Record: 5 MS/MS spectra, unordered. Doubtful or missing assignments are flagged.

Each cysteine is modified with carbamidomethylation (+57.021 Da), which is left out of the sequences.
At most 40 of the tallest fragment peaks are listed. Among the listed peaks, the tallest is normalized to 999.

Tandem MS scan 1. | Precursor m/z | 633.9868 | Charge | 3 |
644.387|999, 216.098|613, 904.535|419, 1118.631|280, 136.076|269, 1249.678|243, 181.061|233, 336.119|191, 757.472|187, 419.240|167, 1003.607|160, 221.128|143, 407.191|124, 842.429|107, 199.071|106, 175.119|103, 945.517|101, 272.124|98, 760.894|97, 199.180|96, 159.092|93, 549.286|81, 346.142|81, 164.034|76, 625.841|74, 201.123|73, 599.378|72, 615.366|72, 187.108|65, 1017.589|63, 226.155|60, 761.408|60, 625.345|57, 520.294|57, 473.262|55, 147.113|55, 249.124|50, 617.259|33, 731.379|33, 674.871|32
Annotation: 136.08: imm. Y | 175.12: y1 | 199.07: b2-NH3 | 216.10: b2 | 226.16: PK internal | 272.12: GDV internal | 336.12: YGD internal | 346.14: DVM internal | 419.24: y3 | 625.35: y10²⁺ | 625.84: y10²⁺ M+1 | 644.39: y5 | 674.87: y11²⁺ | 757.47: y6 | 760.89: y13²⁺ | 842.43: y14²⁺ | 904.54: y7 | 1003.61: y8 | 1118.63: y9 | 1249.68: y10
Assignment: SQYGDVMDVFIPKPFR at M+1, 90%
Backbone bonds with an ion: 11 of 15; From protein: TAR DNA-binding protein 43 (TARDBP, Q13148)

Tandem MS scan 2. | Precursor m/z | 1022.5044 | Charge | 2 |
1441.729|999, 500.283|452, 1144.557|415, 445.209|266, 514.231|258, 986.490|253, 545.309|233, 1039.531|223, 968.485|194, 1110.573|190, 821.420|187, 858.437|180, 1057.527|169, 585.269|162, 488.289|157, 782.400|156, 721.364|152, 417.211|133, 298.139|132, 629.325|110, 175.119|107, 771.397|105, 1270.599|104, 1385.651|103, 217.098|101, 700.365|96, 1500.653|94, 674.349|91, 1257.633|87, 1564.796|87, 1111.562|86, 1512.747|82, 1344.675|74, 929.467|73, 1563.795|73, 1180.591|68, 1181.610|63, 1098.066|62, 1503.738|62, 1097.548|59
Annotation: 175.12: y1 | 298.14: b3 | 417.21: a4 | 445.21: b4 | 500.28: y4 | 514.23: b5-H2O | 585.27: b6-H2O | 629.33: y5 | 700.37: y6 | 721.36: y15²⁺ | 771.40: y7 | 858.44: y8 | 929.47: y9 | 968.49: y10-H2O | 986.49: y10 | 1057.53: y11 | 1144.56: y12 | 1257.63: y13 | 1344.68: y14 | 1441.73: y15
Assignment: (-17.03)-QSVFSAPSLSAGASAAEPLDR, 99%
Error: +1.6 ppm; Backbone bonds with an ion: 15 of 20; From protein: Inositol 1,4,5-trisphosphate-gated calcium channel ITPR3 (ITPR3, Q14573)

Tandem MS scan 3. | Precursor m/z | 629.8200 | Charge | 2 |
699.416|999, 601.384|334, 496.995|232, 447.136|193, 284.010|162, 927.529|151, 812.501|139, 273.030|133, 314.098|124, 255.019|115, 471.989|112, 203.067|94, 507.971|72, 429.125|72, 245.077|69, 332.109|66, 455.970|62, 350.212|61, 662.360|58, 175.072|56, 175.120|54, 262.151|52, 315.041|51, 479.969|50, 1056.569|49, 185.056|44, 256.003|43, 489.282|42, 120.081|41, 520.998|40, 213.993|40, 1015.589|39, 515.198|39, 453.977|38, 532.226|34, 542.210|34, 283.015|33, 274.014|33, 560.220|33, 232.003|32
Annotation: 175.07: a2 | 175.12: y1 | 185.06: b2-H2O | 203.07: b2 | 245.08: ED internal | 262.15: y2 | 314.10: b3-H2O | 332.11: b3 | 350.21: y6²⁺ | 429.13: b4-H2O | 447.14: b4 | 489.28: y4 | 532.23: a5 | 542.21: b5-H2O | 560.22: b5 | 699.42: y6 | 812.50: y7 | 927.53: y8 | 1056.57: y9
Assignment: DSEDIPLNLSR, 50%; alternatively DSEDLPLNISR, 50%
Mass alone cannot separate the I and L versions.

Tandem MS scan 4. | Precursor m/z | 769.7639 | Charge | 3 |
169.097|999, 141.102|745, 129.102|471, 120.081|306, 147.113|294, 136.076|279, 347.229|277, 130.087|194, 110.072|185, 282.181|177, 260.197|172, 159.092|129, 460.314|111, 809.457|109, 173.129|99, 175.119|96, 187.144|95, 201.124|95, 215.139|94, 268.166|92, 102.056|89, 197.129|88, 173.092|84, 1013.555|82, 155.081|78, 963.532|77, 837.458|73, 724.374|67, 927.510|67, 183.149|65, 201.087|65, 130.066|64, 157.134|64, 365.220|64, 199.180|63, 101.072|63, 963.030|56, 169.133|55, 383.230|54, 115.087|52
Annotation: 102.06: imm. E | 129.10: y1-H2O | 130.09: y1-NH3 | 141.10: a2 | 147.11: y1 | 155.08: GP internal | 159.09: imm. W | 169.10: b2 | 173.09: TA internal | 173.13: IS-CO internal | 187.14: LT-CO internal | 197.13: LT-H2O internal | 201.09: AE internal | 201.12: IS internal | 215.14: LT internal | 260.20: y2 | 268.17: GPL internal | 282.18: b3 | 347.23: y3 | 365.22: b4-H2O | 383.23: b4 | 460.31: y4 | 927.51: y17²⁺ | 963.03: y18²⁺ | 963.53: y18²⁺ M+1 | 1013.56: y19²⁺
Assignment: PALTAEEWLGGRDAGPLLISLK, 90%
Error: +2.8 ppm; Backbone bonds with an ion: 8 of 21; From protein: Coronin-1A (CORO1A, P31146)

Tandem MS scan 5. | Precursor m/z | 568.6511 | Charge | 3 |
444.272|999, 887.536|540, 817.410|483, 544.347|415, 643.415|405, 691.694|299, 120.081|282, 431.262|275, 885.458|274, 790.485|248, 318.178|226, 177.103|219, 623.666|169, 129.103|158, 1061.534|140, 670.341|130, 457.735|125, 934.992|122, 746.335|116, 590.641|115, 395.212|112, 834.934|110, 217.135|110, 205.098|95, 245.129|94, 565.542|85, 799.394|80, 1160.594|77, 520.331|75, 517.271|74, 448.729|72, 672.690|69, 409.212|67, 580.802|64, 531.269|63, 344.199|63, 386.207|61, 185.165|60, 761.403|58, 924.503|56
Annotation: 120.08: imm. F | 129.10: y1-H2O | 217.14: FP-CO internal | 245.13: FP internal | 318.18: y3 | 344.20: PFV internal | 409.21: b7²⁺ | 431.26: y4 | 444.27: y8²⁺ | 448.73: b8-H2O²⁺ | 457.74: b8²⁺ | 531.27: b9²⁺ | 544.35: y5 | 580.80: b10²⁺ | 643.42: y6 | 670.34: b6 | 790.49: y7 | 799.39: b7-H2O | 817.41: b7 | 887.54: y8 | 1061.53: b9 | 1160.59: b10
Assignment: VKEPESFPFVILGNK, 99%
Error: +1.2 ppm; Backbone bonds with an ion: 7 of 14; From protein: Ras-related protein Rab-9A (RAB9A, P51151)

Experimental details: Taxon: Homo sapiens. Peptides were fragmented with HCD.